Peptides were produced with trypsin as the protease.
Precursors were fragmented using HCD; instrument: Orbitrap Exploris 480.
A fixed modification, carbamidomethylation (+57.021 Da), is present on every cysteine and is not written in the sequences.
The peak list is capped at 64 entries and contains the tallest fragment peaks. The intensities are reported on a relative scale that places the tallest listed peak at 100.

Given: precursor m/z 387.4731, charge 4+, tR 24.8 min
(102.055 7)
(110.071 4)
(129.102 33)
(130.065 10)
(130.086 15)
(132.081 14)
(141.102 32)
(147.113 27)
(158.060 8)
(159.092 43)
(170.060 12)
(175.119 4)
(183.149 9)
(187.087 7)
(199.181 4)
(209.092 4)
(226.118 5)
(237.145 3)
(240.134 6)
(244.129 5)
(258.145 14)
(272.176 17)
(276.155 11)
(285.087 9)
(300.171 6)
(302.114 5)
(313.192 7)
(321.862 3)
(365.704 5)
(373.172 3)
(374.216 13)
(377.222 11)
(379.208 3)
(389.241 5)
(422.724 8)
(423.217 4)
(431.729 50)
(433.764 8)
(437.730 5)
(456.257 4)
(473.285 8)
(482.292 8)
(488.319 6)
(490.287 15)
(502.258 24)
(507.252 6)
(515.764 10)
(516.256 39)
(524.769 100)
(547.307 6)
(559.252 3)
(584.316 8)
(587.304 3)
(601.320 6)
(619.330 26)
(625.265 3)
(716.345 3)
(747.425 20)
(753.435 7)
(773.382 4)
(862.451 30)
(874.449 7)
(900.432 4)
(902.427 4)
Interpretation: LREGQPIGAHVTLR (confidence 90%)
PTMs: none; Chemical formula: C67H115N23O19; Calculated mass: 1545.8740 Da; Explained intensity: 11%; Bonds covered: 7 of 13; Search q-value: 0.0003; Protein: Large ribosomal subunit protein uL5 (rplE, A0A2A2UIN3); Protein positions: 84-97; Species: Streptomyces albidoflavus; Order not fixed by the main ion series: L1-G4, G8-A9, V11-L13
Peak annotations: 175.119: y1 | 488.319: y4 | 313.192: y5^2+ | 753.435: y7 | 377.222: y7^2+ | 433.764: y8^2+ | 482.292: y9^2+ | 321.862: y9^3+ | 456.257: b4 | 584.316: b5 | 473.285: y9-18^2+ | 102.055: imm E | 110.071: imm H
Another precursor seems to contribute: LWDKETLEK (3+, m/z 387.88): 147.113: y1 | 276.155: y2 | 300.171: b2 | 389.241: y3 | 490.287: y4 | 619.330: y5 | 747.425: y6 | 773.382: b6 | 862.451: y7